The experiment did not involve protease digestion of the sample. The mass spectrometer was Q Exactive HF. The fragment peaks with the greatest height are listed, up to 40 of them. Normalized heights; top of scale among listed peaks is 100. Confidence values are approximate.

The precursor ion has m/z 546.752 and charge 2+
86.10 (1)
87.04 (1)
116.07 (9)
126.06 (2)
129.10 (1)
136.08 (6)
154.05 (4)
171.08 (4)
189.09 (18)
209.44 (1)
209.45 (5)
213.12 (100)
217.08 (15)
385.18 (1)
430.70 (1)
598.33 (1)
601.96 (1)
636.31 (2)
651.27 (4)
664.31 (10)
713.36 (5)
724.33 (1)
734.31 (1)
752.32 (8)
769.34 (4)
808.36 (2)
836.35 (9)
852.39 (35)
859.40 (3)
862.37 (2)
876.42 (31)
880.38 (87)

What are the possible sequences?
SEYDRTQPP [very high]

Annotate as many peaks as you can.
116.07 y1+; 136.08 immonium Y; 189.09 a2+; 213.12 y2+; 217.08 b2+; 598.33 y5+; 651.27 b5+; 713.36 y6+; 734.31 b6-H2O+; 752.32 b6+; 852.39 a7+; 859.40 y7-NH3+; 862.37 b7-H2O+; 876.42 y7+; 880.38 b7+

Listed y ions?
y1, y2, y5, y6 and y7.

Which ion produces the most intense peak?
The signal at m/z 213.12 is annotated y2+: the last 2 residues (PP), charge 1+.